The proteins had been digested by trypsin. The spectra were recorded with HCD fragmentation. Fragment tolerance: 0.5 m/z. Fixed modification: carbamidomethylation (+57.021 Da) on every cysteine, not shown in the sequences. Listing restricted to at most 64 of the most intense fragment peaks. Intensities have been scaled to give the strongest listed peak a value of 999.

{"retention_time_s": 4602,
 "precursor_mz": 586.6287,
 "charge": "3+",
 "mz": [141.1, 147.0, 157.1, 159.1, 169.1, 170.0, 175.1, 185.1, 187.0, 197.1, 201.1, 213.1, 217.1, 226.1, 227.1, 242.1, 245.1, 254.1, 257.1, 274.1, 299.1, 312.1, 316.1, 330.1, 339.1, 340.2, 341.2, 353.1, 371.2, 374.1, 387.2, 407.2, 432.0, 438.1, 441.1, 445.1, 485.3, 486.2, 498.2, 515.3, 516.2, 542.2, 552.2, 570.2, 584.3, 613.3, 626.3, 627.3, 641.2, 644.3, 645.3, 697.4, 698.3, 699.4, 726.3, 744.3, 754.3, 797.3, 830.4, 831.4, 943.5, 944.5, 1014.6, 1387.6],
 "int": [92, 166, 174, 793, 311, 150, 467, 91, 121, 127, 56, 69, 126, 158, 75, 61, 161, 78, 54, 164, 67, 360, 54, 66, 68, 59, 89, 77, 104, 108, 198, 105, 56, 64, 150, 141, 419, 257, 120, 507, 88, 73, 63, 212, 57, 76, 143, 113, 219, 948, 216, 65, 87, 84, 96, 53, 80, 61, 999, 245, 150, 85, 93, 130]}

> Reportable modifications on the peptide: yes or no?
No modification to report.

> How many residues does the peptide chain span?
15 residues.

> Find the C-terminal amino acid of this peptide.
R, that is, arginine.

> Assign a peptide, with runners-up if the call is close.
SSPVDEEALWEQLVR [0.99]

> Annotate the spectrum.
* 147.0 = a2
* 157.1 = y1-18 or b2-18
* 159.1 = imm. W
* 175.1 = y1
* 254.1 = b3-18
* 257.1 = y2-17
* 274.1 = y2
* 353.1 = b4-18
* 371.2 = b4
* 387.2 = y3
* 498.2 = y4-17
* 515.3 = y4
* 516.2 = y4 isotope
* 613.3 = b11-18^2+
* 626.3 = y5-18
* 644.3 = y5
* 645.3 = y5 isotope
* 744.3 = b7
* 797.3 = b8-18
* 830.4 = y6
* 831.4 = y6 isotope
* 943.5 = y7
* 944.5 = y7 isotope
* 1014.6 = y8
* 1387.6 = y11